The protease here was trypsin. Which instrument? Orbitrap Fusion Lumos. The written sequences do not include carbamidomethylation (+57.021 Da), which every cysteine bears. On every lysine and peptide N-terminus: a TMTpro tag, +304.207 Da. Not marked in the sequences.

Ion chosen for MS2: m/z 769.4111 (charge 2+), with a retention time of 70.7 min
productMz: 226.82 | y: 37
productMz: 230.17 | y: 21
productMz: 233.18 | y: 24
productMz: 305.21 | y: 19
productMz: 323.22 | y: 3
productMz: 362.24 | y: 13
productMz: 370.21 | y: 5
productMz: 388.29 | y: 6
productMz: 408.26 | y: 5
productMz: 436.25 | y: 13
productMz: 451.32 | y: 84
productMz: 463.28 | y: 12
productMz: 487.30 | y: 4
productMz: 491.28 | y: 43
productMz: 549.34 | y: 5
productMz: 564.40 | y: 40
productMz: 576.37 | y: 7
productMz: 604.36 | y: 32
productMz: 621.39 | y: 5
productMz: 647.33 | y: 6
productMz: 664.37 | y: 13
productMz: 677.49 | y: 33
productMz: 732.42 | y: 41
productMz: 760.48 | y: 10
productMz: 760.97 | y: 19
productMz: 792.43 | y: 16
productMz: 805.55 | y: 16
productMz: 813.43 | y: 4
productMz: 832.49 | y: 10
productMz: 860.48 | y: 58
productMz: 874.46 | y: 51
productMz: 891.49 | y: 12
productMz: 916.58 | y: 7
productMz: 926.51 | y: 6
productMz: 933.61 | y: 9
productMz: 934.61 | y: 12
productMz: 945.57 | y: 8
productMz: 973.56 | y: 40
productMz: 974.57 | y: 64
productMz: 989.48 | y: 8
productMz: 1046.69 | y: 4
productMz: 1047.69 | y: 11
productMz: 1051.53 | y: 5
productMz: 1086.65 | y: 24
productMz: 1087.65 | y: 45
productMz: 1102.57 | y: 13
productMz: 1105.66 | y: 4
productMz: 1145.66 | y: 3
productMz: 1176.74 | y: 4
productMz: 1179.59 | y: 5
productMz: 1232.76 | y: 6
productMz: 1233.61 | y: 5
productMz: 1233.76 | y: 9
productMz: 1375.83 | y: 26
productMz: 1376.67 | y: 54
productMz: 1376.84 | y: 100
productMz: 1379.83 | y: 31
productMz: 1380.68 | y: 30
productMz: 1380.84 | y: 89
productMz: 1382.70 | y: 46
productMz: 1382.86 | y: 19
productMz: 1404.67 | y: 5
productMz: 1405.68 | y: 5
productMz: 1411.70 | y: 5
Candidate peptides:
  MLDQVCQLAR (highly likely, 90%)
PTMs: only the fixed ones
Error: -0.0 ppm
Explained intensity: 13%
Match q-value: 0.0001
Order not fixed by the main ion series: L8-R10
Matched peaks: 305.21 is whole tag; 408.26 is a_1; 436.25 is b_1; 487.30 is y_4; 549.34 is b_2; 647.33 is y_5; 664.37 is b_3; 792.43 is b_4; 874.46 is y_7; 891.49 is b_5; 989.48 is y_8; 1051.53 is b_6; 1102.57 is y_9; 1179.59 is b_7
Probably mixed in: GELQQLIK (2+), giving 451.32 is y_1; 491.28 is b_2; 564.40 is y_2; 604.36 is b_3; 677.49 is y_3; 732.42 is b_4; 805.55 is y_4; 860.48 is b_5; 933.61 is y_5; 973.56 is b_6; 1046.69 is y_6; 1086.65 is b_7